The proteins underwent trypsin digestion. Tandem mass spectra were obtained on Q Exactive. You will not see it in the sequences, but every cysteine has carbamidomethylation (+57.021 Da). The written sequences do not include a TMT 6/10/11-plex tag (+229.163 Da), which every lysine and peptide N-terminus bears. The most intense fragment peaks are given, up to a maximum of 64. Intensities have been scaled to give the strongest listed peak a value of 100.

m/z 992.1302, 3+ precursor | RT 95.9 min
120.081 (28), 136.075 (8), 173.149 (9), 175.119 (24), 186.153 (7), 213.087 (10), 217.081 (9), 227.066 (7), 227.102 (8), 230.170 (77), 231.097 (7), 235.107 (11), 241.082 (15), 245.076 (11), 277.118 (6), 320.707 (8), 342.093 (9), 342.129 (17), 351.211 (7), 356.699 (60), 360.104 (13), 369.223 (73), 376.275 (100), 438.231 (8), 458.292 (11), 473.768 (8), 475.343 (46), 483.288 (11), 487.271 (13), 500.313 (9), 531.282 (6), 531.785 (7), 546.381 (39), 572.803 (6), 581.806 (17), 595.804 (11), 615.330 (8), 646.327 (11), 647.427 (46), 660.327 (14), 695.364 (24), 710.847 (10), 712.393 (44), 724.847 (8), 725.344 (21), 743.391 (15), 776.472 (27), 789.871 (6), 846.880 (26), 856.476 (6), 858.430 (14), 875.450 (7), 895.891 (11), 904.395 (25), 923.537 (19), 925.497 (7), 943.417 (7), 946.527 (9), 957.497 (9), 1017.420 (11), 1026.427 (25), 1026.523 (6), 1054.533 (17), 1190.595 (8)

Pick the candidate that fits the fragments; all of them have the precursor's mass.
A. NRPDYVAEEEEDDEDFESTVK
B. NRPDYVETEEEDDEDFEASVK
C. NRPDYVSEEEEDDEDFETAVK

C, which is NRPDYVSEEEEDDEDFETAVK.

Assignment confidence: firm
Interpreted peaks: 120.08 [F immonium] | 136.08 [Y immonium] | 213.09 [int(PD)] | 217.08 [int(SE)] | 227.07 [int(ED-H2O)] | 230.17 [intact tag] | 231.10 [int(ET)] | 245.08 [int(ED)] | 277.12 [int(FE)] | 342.09 [int(EDD-H2O)] | 356.70 [b4(2+)] | 360.10 [int(EDD)] | 376.28 [y1] | 438.23 [b5(2+)] | 475.34 [y2] | 483.29 [b2-NH3] | 500.31 [b2] | 531.28 [b7(2+)] | 531.79 [b7(2+) M+1] | 546.38 [y3] | 595.80 [b8(2+)] | 647.43 [y4] | 660.33 [b9(2+)] | 695.36 [b4-NH3] | 712.39 [b4] | 724.85 [b10(2+)] | 776.47 [y5] | 846.88 [b12(2+)] | 858.43 [b5-NH3] | 875.45 [b5] | 904.40 [b13(2+)] | 923.54 [y6] | 957.50 [b6-NH3] | 1017.42 [b15-H2O(2+)] | 1026.43 [b15(2+)] | 1190.60 [b8]